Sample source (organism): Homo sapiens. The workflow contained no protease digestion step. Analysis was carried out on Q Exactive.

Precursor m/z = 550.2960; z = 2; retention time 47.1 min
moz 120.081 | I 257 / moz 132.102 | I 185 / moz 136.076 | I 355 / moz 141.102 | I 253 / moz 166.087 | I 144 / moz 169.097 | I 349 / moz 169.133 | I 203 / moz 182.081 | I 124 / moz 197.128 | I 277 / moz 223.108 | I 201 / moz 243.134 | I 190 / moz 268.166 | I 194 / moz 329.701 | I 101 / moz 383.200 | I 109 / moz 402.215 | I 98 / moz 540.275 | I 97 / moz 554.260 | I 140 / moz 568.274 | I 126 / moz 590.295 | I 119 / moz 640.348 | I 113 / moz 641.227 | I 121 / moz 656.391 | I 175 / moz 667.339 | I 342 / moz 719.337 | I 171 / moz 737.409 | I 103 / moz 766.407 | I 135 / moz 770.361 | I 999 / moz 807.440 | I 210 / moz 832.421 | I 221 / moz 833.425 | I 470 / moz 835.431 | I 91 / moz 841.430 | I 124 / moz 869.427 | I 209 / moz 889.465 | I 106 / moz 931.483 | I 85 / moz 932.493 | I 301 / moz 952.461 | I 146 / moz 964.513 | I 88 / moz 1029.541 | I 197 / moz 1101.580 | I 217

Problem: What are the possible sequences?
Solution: APVLETSHVF
Probability: 99%

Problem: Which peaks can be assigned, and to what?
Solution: 166.087 [y(1)]; 402.215 [y(3)]; 590.295 [y(5)]; 719.337 [y(6)]; 832.421 [y(7)]; 931.483 [y(8)]; 169.097 [b(2)]; 268.166 [b(3)]; 835.431 [b(8)]; 141.102 [a(2)]; 807.440 [a(8)]; 120.081 [imm F]

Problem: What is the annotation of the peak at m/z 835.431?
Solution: m/z 835.431 is due to b(8), that is, the first 8 residues (APVLETSH), charge 1+.

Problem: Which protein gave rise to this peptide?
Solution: Elongator complex protein 2 (ELP2, Q6IA86), residues 3 to 12.

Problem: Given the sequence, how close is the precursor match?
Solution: The error is +5.9 ppm relative to the theoretical m/z of 550.2928.

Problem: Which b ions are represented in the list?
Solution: b2, b3 and b8.